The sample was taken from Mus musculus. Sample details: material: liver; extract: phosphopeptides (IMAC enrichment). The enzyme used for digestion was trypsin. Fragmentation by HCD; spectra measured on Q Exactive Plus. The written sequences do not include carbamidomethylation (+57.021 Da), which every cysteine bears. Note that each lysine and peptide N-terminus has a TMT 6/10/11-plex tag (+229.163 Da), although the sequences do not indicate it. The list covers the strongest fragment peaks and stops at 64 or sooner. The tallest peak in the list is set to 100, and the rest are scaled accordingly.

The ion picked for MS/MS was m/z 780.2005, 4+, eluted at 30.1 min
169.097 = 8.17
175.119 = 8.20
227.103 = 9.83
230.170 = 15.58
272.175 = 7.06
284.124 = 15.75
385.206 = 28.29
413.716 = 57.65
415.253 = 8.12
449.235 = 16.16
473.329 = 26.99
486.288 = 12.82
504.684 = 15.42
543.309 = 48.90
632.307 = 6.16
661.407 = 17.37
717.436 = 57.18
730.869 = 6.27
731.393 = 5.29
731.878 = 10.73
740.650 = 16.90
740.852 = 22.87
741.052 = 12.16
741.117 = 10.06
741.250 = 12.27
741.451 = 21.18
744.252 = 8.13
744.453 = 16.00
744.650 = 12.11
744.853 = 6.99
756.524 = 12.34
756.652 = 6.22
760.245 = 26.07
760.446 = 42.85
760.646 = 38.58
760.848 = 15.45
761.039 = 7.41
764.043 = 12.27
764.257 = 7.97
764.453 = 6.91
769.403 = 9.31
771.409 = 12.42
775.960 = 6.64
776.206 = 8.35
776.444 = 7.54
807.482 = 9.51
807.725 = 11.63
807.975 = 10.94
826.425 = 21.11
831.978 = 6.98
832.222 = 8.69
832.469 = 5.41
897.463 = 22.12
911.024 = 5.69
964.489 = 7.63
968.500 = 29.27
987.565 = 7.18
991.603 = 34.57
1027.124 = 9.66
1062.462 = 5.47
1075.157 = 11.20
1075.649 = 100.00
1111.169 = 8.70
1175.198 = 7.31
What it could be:
1. GQAGPEGAAPAPEEDKKPKPAR, 99%
Calculated mass: 3116.7754 Da | Precursor error: -0.8 ppm | Matched intensity: 47% | Backbone bonds with an ion: 11 of 21 | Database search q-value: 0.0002 | From protein: Hypoxia up-regulated protein 1 (Hyou1, Q9JKR6) | Measured neutral mass: 3116.773 Da | Residues the ladder does not order: G1-Q2, P5-E6, P12-D15, K16-A21
Explained peaks:
175.12	y1
756.52	y7++
504.68	y7+++
991.60	y11++
661.41	y11+++
1027.12	y12++
1075.65	y13++
717.44	y13+++
1111.17	y14++
741.12	y14+++
1175.20	y16++
415.25	b2
486.29	b3
543.31	b4
769.40	b6
826.43	b7
897.46	b8
968.50	b9
169.10	internal AP
227.10	internal PE
284.12	internal GPE
230.17	intact tag
741.45	y14+++ isotope